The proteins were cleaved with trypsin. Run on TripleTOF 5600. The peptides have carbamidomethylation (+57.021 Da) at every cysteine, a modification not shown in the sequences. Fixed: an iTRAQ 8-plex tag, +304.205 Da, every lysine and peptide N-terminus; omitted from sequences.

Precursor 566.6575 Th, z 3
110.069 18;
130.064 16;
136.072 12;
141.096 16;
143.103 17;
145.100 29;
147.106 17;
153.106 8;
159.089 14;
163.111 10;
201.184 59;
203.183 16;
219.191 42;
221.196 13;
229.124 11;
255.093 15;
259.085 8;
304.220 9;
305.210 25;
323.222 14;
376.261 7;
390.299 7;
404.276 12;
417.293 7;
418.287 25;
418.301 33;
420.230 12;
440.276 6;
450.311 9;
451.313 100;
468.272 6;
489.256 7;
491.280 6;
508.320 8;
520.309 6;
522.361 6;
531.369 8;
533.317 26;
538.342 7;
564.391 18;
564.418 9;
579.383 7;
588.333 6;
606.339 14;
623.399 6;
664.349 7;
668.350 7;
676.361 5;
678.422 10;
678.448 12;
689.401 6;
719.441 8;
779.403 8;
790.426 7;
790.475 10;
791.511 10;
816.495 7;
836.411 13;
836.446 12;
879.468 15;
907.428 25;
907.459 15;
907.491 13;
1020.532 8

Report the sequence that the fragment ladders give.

Precursor m/z = 566.6575, charge = 3+, neutral mass = 1696.951 Da.

y series | from C-terminus | start H2O + H+ (19.018):
y1 451.313: +432.295 = K(+304.21)
y2 564.391: +113.078 = L/I
y3 678.448: +114.057 = N
What is left from the last y ion to MH+: 1019.51 = an unresolved gap

In the b series, reading runs from the N-terminus and begins at a proton (1.007):
b1 418.301: +417.294 = L/I with the terminal +304.21
b2 533.317: +115.016 = D
b4 779.403: +246.086 = a gap consistent with D + M, or M(+15.99) + V
b5 836.411: +57.008 = G
b6 907.459: +71.048 = A
b7 1020.532: +113.073 = L/I
Interval from the last b ion to the full peptide (MH+ less H2O): 659.42 = an unresolved gap

These steps get as far as LD<gap 246.086>GALNLK, leaving the gaps open. L stands for leucine or isoleucine, which have the same mass.

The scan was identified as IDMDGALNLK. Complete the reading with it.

246.086 = MD (calculated 246.067)
Whole peptide: calculated 1696.964 Da, measured 1696.951.

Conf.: secure, 99%
Identified fragments:
305.21,whole tag
390.30,a1
418.30,b1
451.31,y1
533.32,b2
564.39,y2
678.45,y3
779.40,b4
836.41,b5
907.46,b6
1020.53,b7